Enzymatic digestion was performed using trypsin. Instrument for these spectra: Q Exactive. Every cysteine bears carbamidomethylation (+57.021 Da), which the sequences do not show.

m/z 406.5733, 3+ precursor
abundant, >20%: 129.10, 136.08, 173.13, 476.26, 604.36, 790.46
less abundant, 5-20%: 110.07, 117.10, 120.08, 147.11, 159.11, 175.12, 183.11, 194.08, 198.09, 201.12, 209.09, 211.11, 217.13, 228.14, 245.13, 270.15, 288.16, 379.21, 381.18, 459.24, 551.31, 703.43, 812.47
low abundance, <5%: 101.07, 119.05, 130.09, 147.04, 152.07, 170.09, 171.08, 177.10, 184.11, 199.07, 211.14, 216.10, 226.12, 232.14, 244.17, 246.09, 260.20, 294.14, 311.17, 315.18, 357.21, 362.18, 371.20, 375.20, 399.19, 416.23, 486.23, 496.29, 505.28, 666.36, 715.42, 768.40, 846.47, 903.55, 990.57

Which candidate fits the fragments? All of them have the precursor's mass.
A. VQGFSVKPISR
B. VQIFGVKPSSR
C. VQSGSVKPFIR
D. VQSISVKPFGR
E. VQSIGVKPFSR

The answer is VQSISVKPFGR, option D. The counts of b and y ions that match are 3 for A, 3 for B, 4 for C, 10 for D and 5 for E.

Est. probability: 0.99
Assignments: Imm-Q 101.07, Imm-F 120.08, SI-28 internal 173.13, y1 175.12, SI-18 internal 183.11, QS-18 internal 198.09, SI internal 201.12, b2-17 211.11, QS internal 216.10, PF-28 internal 217.13, b2 228.14, y2 232.14, PF internal 245.13, SIS-18 internal 270.15, SIS internal 288.16, y3-17 362.18, y3 379.21, y4-17 459.24, y4 476.26, y10-17^2+ 551.31, y5 604.36, y6 703.43, y7 790.46, y8 903.55, y9 990.57